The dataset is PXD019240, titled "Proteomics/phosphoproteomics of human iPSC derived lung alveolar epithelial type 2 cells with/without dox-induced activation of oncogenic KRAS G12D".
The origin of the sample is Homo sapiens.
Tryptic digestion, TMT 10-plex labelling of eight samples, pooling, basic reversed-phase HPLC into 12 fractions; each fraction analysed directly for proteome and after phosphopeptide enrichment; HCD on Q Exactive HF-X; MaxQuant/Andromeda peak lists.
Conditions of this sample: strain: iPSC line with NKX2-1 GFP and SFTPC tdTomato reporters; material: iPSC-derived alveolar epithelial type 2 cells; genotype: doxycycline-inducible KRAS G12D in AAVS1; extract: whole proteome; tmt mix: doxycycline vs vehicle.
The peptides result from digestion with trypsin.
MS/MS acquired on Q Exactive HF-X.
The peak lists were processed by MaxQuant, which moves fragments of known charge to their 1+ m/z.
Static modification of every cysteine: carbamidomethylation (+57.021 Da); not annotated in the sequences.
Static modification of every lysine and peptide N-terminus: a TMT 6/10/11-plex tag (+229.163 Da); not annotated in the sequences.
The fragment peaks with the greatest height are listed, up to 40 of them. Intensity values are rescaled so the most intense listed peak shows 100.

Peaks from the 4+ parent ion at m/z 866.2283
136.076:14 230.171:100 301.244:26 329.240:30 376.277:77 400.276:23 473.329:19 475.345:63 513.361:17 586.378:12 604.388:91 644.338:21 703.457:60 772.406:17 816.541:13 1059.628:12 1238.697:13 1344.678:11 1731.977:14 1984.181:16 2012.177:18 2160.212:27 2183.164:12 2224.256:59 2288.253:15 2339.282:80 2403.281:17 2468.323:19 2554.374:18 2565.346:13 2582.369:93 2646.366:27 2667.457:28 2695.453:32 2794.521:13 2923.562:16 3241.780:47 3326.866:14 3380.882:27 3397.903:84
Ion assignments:
376.277,y1
475.345,y2
604.388,y3
703.457,y4
816.541,y5
1059.628,y7
2160.212,y14
329.240,b1
400.276,b2
513.361,b3
2288.253,b16
2403.281,b17
2646.366,b19
586.378,y3-H2O
1238.697,b10-CH4SO
2012.177,b14-CH4SO
2224.256,b16-CH4SO
2339.282,b17-CH4SO
2468.323,b18-CH4SO
2582.369,b19-CH4SO
2695.453,b20-CH4SO
2794.521,b21-CH4SO
2923.562,b22-CH4SO
301.244,a1
136.076,Imm-Y
230.171,intact tag
First choice: VALSNM[+15.9949]NVIDRKPYPDDENLVEVK
How sure: 90%
PTMs: oxidation on M6
Calculated mass: 3460.8844 Da
Cleavages seen: 11 of 23
Precursor neutral mass: 3460.884 Da
Order not fixed by the main ion series: S4-D10, R11-D16, E18-N19